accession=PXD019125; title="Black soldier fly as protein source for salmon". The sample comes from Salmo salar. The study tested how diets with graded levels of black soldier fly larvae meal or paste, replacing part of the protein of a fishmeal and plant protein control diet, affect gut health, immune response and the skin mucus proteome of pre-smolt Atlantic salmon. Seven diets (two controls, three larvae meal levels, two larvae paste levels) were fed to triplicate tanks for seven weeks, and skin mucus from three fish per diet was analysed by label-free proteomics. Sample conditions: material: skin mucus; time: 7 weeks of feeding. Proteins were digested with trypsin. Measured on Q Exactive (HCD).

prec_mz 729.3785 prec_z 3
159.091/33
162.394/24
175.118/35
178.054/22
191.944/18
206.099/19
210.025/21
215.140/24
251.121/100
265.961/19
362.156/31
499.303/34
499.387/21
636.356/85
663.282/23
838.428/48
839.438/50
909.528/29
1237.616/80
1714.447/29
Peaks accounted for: y1 at 175.118, int. TL at 215.140, a2 at 251.121, b3-18 at 362.156, y4 at 499.303, y5 at 636.356, y7 at 838.428, y7 iso1 at 839.438, y11 at 1237.616
Call: MFTLNLTKGNDIAMHINPR [90%]
PTMs: none
Molecular formula: C95H156N28O27S2
Precursor error: +0.0 ppm
Share of listed intensity explained: 65%
Cleavages seen: 5 of 18
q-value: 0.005
Organism: Salmo salar
Observed mass: 2185.114 Da